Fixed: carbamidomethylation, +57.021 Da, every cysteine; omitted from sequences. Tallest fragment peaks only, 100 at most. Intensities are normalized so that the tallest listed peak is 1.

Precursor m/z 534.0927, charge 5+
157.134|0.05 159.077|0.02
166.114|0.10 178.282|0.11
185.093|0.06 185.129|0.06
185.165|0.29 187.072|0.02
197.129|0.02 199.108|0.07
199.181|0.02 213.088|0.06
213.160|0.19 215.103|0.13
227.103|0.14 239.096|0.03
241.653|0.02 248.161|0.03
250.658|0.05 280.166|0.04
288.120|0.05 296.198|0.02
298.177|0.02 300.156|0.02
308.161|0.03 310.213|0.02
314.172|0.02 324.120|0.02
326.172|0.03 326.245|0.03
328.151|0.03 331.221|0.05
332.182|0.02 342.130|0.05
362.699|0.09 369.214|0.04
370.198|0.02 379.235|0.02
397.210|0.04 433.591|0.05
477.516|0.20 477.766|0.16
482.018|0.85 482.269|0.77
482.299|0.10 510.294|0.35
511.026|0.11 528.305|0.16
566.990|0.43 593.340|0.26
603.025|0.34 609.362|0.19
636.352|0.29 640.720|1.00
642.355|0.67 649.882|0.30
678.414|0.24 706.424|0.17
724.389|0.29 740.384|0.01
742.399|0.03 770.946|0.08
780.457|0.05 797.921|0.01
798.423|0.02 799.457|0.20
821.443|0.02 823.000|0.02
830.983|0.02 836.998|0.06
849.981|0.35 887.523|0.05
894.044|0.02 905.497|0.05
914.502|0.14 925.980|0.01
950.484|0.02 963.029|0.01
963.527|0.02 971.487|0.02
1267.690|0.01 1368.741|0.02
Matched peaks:
y2 +RR: 331.221
y2++: 166.114
y4++ +LD: 280.166
y10++: 593.340
y11++ +L: 649.882
y11+++: 433.591
y12++ +I: 706.424
y13++ +E: 770.946
y14++ +G: 799.457
y15++ +T: 849.981
y15+++: 566.990
y16++ +E: 914.502
y17++ +P: 963.029
y17+++: 642.355
b2 +LA: 185.129
b3 +E: 314.172
b5 +TL: 528.305
b7 +VD: 742.399
y16-H2O++: 905.497
b4-H2O: 397.210
b5-H2O: 510.294
b6-H2O: 609.362
b7-H2O: 724.389
b8-H2O: 821.443
b9-H2O: 950.484
a2: 157.134
internal-TG: 159.077
internal-DP-CO: 185.093
internal-LV-CO: 185.165
internal-GE: 187.072
internal-PE-CO: 199.108
internal-DP: 213.088
internal-LV: 213.160
internal-VD: 215.103
internal-PE: 227.103
internal-ETG: 288.120
internal-GEI: 300.156
internal-DPE-H2O: 324.120
internal-PET: 328.151
internal-DPE: 342.130
y17++ M+1: 963.527
Putative peptide: LAETLVDPETGEILAEKGQILDRR
Match probability: 99%
Mods: none | Formula: C115H196N32O40 | Calculated monoisotopic mass: 2665.4287 Da | Precursor mass error: -0.6 ppm | Matched intensity: 51% | Cleavages seen: 13 of 23 | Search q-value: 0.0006 | Precursor neutral mass: 2665.427 Da | Residues the ladder does not order: L1-A2, T4-L5, V6-D7, A15-I20, L21-D22

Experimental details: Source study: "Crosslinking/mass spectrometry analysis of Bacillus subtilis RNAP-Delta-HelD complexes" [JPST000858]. Recorded for this sample: organism: Bacillus subtilis; material: purified RNA polymerase complex; genotype: RNAP from helD and rpoE (delta) deletion strain; treatment: delta and HelD added; extract: SEC-enriched crosslinked peptides; fraction: SEC fraction 6. The proteins underwent trypsin digestion. The measurements were made on Orbitrap Fusion Lumos.